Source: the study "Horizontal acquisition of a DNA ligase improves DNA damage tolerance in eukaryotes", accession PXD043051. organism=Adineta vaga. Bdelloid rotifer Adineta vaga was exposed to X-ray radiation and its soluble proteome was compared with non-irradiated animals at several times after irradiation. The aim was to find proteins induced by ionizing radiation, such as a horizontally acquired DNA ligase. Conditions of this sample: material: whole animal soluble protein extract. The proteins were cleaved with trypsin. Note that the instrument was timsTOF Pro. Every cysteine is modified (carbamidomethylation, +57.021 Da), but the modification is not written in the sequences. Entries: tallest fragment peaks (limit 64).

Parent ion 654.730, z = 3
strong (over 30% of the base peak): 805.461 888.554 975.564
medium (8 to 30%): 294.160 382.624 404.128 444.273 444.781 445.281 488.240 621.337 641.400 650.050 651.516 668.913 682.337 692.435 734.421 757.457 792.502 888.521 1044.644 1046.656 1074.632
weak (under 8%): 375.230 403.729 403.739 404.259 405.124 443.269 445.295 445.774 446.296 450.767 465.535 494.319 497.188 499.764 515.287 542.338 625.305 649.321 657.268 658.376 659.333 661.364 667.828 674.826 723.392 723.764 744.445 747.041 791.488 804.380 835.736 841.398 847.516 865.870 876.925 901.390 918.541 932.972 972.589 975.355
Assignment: EHLGLALALGVPVFVVVTK
Confidence: 99%
Other possibilities: none found
PTMs: none; Monoisotopic mass: 1961.1714 Da; Intensity explained: 49%; Bond coverage: 8 of 18; Precursor neutral mass: 1961.168 Da
Assigned peaks: {"888.554": "y8", "805.461": "b8", "975.564": "b10", "734.421": "b7", "445.281": "internal VFVV", "692.435": "y6", "621.337": "b6", "444.781": "y8^2", "1074.632": "b11", "641.400": "internal PVFVVV", "1044.644": "y10", "918.541": "b9", "450.767": "b9-18^2", "443.269": "internal VPVF", "542.338": "internal PVFVV", "446.296": "y4", "494.319": "y9^2"}